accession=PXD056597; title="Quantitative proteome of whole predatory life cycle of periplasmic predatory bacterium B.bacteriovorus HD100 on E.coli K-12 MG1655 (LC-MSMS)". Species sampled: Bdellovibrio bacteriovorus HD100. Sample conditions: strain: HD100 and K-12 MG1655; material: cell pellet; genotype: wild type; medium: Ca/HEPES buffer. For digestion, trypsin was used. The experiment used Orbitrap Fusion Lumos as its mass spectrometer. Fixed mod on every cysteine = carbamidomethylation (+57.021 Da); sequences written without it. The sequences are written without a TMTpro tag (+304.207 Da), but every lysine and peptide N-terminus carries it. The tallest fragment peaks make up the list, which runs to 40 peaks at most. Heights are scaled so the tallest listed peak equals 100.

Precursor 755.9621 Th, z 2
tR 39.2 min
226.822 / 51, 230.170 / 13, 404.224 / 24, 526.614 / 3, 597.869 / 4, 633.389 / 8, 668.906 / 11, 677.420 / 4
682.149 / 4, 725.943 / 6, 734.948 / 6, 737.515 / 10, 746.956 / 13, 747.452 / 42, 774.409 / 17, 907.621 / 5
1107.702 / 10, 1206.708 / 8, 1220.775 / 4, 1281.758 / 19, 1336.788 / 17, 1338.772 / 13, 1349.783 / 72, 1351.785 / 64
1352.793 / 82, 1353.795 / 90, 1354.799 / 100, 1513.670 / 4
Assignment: KGLAESAAR
Estimated confidence: confident
Molecular formula: C53[13C]14H117N15[15N]4O19
Precursor mass error: -1.8 ppm
Explained intensity: 20%
Bond coverage: 6 of 8
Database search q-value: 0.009
Protein match: Small ribosomal subunit protein bS6 (rpsF, Q6MRP3)
Protein positions: 114-122
Species: Bdellovibrio bacteriovorus
Residues whose order the peaks leave open: G2-L3, A4-E5
Peaks accounted for:
y4: 404.224
b6^2: 597.869
b7^2: 633.389
b8^2: 668.906
b1: 737.515
prec-18^2: 746.956
prec-17^2: 747.452
y8: 774.409
b3: 907.621
b5: 1107.702